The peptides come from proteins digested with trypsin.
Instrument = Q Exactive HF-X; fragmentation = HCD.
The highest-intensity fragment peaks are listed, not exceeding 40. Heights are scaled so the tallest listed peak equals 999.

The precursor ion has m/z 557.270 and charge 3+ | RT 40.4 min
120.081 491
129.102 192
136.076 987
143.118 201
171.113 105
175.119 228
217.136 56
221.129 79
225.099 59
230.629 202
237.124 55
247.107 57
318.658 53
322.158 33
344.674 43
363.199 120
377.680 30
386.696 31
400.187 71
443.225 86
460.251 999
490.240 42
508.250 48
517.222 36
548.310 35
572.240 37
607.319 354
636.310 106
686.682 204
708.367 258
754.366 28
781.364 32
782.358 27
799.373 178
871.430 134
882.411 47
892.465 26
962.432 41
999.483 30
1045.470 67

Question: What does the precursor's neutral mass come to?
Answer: 1668.788 Da, which is the difference m/z − 1.00728 multiplied by 3.

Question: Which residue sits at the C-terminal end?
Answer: Arginine (R)

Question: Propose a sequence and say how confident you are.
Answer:
1. YPSHSVQYTFPSTR	99%

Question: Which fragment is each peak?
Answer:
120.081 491 imm(F)
129.102 192 unassigned
136.076 987 imm(Y)
143.118 201 unassigned
171.113 105 unassigned
175.119 228 y1
217.136 56 unassigned
221.129 79 unassigned
225.099 59 int. SH
230.629 202 y4++
237.124 55 unassigned
247.107 57 unassigned
318.658 53 unassigned
322.158 33 unassigned
344.674 43 unassigned
363.199 120 y3
377.680 30 unassigned
386.696 31 unassigned
400.187 71 b7++
443.225 86 y4-NH3
460.251 999 y4
490.240 42 unassigned
508.250 48 int. PSHSV
517.222 36 unassigned
548.310 35 unassigned
572.240 37 b5
607.319 354 y5
636.310 106 int. PSHSVQ
686.682 204 unassigned
708.367 258 y6
754.366 28 unassigned
781.364 32 b7-H2O
782.358 27 unassigned
799.373 178 b7
871.430 134 y7
882.411 47 unassigned
892.465 26 unassigned
962.432 41 b8
999.483 30 y8
1045.470 67 b9-H2O

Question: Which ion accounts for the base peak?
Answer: The peak at m/z 460.251 is assigned to y4, which represents the last 4 residues (PSTR), charge 1+.

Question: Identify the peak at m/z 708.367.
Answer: The identity of the m/z 708.367 peak is y6: the last 6 residues (TFPSTR), charge 1+.

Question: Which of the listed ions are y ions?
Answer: y1, y3, y4, y5, y6, y7 and y8.